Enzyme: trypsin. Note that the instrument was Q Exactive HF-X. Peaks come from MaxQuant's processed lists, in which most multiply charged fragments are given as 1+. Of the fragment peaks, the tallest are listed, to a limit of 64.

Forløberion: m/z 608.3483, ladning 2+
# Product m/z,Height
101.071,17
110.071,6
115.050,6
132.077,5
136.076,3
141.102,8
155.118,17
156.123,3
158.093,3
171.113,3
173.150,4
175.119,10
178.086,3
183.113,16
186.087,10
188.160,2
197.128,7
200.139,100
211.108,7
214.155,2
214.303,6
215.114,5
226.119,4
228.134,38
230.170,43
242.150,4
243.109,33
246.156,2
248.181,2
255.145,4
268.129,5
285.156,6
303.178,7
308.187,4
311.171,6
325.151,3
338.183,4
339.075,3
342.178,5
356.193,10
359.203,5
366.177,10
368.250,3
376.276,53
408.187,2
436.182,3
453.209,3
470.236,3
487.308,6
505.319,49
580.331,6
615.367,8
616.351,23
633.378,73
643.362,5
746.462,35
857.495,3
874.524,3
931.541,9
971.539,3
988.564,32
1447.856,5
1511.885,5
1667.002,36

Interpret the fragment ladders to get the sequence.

The precursor appears at m/z 608.3483 with charge 2+; its neutral mass is 1214.682 Da.

y ladder, read from the C-terminal end, beginning with water plus a proton (19.018):
y1 376.276: +357.258 = K(+229.16)
y2 505.319: +129.043 = E
y3 633.378: +128.059 = Q
y4 746.462: +113.084 = L/I
y5 874.524: +128.062 = Q
y6 931.541: +57.017 = G
y7 988.564: +57.023 = G
Beyond the last y ion, up to the whole peptide (MH+): 227.13 = a mass that would fit A + R, or L/I + N, or Q + V

b series, N-terminal end first, starting from the mass of a proton (1.007):
b2 228.134: +227.127 = a mass that would fit A + R, or L/I + N, or Q + V
b3 285.156: +57.022 = G
b4 342.178: +57.022 = G
b5 470.236: +128.058 = Q

Together the steps give [227.127]GGQLQEK[+229.1629], with each open stretch written as its mass. Read L as L or I.

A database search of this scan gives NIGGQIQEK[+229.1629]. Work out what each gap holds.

The gap of 227.127 is NI, calculated 227.127.
Calculated mass 1214.682 Da; observed 1214.682 Da.

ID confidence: 99%
What each peak is: imm. Q 101.071, internal-GG 115.050, internal-GQ-CO 158.093, internal-IG 171.113, internal-GQ 186.087, a2 200.139, b2-NH3 211.108, internal-QI-CO 214.155, b2 228.134, intact tag 230.170, internal-QI 242.150, internal-GGQ 243.109, b3-NH3 268.129, b3 285.156, b4-NH3 325.151, b4 342.178, internal-IGGQ 356.193, y1 376.276, b5-NH3 453.209, b5 470.236, y2-H2O 487.308, y2 505.319, y3-H2O 615.367, y3-NH3 616.351, y3 633.378, y4 746.462, y5-NH3 857.495, y5 874.524, y6 931.541, y7-NH3 971.539, y7 988.564